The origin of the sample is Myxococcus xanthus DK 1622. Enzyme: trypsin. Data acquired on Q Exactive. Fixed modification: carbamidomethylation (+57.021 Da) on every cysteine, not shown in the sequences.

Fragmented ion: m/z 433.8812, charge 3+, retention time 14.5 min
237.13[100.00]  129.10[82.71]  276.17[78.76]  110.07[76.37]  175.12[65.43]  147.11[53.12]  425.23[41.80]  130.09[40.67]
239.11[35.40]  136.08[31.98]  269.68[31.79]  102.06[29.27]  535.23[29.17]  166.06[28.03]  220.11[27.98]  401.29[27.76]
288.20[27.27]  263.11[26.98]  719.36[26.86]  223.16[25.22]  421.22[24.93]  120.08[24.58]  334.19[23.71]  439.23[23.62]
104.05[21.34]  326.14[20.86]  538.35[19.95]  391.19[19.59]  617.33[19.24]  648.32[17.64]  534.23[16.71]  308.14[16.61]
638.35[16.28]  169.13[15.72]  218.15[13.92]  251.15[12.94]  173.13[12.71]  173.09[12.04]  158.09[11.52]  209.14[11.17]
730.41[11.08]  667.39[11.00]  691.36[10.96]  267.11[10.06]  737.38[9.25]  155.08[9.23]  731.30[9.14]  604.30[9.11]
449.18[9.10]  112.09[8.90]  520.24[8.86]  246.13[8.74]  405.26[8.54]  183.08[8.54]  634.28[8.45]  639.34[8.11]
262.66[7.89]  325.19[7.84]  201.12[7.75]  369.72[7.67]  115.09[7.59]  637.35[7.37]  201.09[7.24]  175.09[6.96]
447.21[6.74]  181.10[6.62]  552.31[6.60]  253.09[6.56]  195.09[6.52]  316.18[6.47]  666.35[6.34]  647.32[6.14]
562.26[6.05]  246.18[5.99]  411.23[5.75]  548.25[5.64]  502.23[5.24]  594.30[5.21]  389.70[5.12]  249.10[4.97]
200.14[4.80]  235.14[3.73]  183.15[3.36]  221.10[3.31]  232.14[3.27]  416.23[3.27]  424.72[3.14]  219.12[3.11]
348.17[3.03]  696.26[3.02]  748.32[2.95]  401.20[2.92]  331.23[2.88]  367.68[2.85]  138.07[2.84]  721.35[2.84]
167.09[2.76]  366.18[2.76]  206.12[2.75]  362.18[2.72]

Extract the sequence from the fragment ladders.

Precursor m/z = 433.8812, charge = 3+, neutral mass = 1298.622 Da.

y ions in order from the C-terminus, measured from water plus a proton (19.018):
y1 175.12: +156.10 = R
y2 276.17: +101.05 = T
y3 391.19: +115.02 = D
y4 520.24: +129.05 = E
y5 634.28: +114.04 = N
y6 748.32: +114.04 = N
Intact peptide (MH+) less the final y ion: 551.31 = an open gap

With a proton (1.007) as the starting point, the b ladder from the N-terminus reads:
b2 239.11: +238.10 = a mass that would fit H + T
b3 326.14: +87.03 = S
b4 439.23: +113.09 = L/I
b5 552.31: +113.08 = L/I
b6 666.35: +114.04 = N

Partial sequence: <gap 238.10>SLLNNEDTR. Leu and Ile weigh the same, so both are written L.

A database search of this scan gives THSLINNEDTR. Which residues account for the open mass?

Gap 238.10 -> TH (238.107)
Peptide mass: 1298.621 Da (calculated).

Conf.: high, 99%
Ion assignments: 175.12 (y1), 276.17 (y2), 391.19 (y3), 520.24 (y4), 634.28 (y5), 748.32 (y6), 239.11 (b2), 326.14 (b3), 439.23 (b4), 552.31 (b5), 666.35 (b6), 158.09 (y1-NH3), 502.23 (y4-H2O), 731.30 (y6-NH3), 221.10 (b2-H2O), 308.14 (b3-H2O), 421.22 (b4-H2O), 411.23 (a4), 102.06 (imm. E), 110.07 (imm. H), 112.09 (imm. R-NH3)